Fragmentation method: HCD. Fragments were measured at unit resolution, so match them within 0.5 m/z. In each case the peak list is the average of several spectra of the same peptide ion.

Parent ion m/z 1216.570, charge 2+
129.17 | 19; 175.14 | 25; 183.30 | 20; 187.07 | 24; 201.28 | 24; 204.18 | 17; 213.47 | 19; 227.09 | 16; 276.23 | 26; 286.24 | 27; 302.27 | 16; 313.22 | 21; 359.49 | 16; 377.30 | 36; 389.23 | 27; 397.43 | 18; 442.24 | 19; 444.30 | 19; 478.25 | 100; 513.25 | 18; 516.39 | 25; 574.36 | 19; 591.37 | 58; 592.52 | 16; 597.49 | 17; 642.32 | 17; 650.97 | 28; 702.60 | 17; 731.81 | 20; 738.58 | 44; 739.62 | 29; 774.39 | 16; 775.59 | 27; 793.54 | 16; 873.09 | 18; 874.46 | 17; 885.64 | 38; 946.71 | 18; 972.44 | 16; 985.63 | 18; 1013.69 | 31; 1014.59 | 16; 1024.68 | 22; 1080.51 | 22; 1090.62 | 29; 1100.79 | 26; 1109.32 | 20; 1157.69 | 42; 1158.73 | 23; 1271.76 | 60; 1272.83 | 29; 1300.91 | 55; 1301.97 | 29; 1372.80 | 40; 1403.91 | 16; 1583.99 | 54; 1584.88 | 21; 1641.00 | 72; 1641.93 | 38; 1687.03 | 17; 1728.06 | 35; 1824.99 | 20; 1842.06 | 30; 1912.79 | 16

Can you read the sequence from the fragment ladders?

Charge 2+ and m/z 1216.570 put the neutral mass of the precursor at 2431.125 Da.

y series, read from the C-terminus, starting from water plus a proton (19.018):
y1 175.14: +156.12 = R
y2 276.23: +101.09 = T
y3 377.30: +101.07 = T
y4 478.25: +100.95 = T
y6 738.58: +260.33 = a gap, perhaps E + M, or F + L/I, or L/I + M(+15.99), or P + Y
y7 885.64: +147.06 = F
y8 1013.69: +128.05 = K/Q
y9 1100.79: +87.10 = S
y10 1157.69: +56.90 = G
y11 1271.76: +114.07 = N
y12 1372.80: +101.04 = T
y14 1583.99: +211.19 = a gap, perhaps N + P
y15 1641.00: +57.01 = G
y16 1728.06: +87.06 = S
y17 1842.06: +114.00 = N
From the end of the y ladder to the whole peptide (MH+): 590.07 = a gap of unknown composition

The b-ion series, read from the N-terminus, with a start of 1.007 (one proton):
b(n) 302.27: +301.26 = a gap, perhaps D + W
b(n) 389.23: +86.96 = S
b(n) 946.71: +557.48 = a gap of unknown composition

b 389.23 plus y 1842.06 differs from the neutral mass plus two protons by 201.85 = a gap, perhaps A + M, or C + V, or D + S, or T + T
b 946.71 plus y 1583.99 differs from the neutral mass plus two protons by 97.56 = P
b 946.71 plus y 1372.80 differs from the neutral mass plus two protons by 113.63 = N

So far the sequence reads <301.26>S<201.85>NSGPNTNGS(K/Q)F<260.33>TTTR, with masses in place of the unread parts.

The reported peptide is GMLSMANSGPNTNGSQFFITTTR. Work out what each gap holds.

GML weighs 301.146, for the gap of 301.26.
MA weighs 202.078, for the gap of 201.85.
FI weighs 260.152, for the gap of 260.33.
Its calculated mass is 2431.126 Da, and the precursor gives 2431.125.

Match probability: 0.99
Peak annotations:
ion	m/z
y1	175.14
y2	276.23
y3	377.30
y4	478.25
y6	738.58
y7	885.64
y8	1013.69
y9	1100.79
y10	1157.69
y11	1271.76
y12	1372.80
y14	1583.99
y15	1641.00
y16	1728.06
y17	1842.06
b3	302.27
b4	389.23
b10	946.71
b8-H2O	774.39
b8-NH3	775.59
y5-NH3 or b6-NH3	574.36
b6 or y5	591.37
b18-NH3 or y17-NH3	1824.99
y8 M+1	1014.59
y10 M+1	1158.73
y11 M+1	1272.83
y14 M+1	1584.88
y15 M+1	1641.93